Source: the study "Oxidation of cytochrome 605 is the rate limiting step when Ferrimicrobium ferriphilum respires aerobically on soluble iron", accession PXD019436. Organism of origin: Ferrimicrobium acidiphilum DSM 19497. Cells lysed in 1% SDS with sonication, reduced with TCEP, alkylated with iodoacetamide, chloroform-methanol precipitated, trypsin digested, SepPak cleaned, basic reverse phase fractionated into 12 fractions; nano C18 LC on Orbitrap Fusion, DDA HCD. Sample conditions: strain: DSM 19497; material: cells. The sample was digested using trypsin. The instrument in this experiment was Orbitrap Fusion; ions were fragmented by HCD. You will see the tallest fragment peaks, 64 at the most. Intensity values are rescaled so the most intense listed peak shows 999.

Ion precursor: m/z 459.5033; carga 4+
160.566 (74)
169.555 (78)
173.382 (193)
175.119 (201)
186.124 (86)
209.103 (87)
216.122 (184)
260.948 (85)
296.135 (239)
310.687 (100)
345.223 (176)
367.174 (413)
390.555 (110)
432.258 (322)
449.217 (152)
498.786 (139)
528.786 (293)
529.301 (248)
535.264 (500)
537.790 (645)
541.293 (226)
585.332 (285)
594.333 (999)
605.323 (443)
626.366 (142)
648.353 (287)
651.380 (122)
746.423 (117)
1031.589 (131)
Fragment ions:
175.12: y1 +R
345.22: y3 +AV
432.26: y4 +S
626.37: y6 +PP
537.79: y9²⁺ +YRE
594.33: y10²⁺ +L
296.14: b3 +SAH
367.17: b4 +A
535.26: b6 +PA
648.35: b7 +L
605.32: b11²⁺
528.79: y9-H2O²⁺
585.33: y10-H2O²⁺
209.10: internal AH
449.22: internal YRE
First choice: SAHAPALLYREPPSAVR
Confidence: almost certain, 99%
Close rivals: none in contention
Bonds covered: 9 of 16; From protein: Ribonuclease G (rng, A0A0D8FY37); Location: 299-315; Species: Ferrimicrobium acidiphilum; Measured neutral mass: 1833.984 Da; Residues whose order the peaks leave open: S1-H3, P5-A6, Y9-E11, A15-V16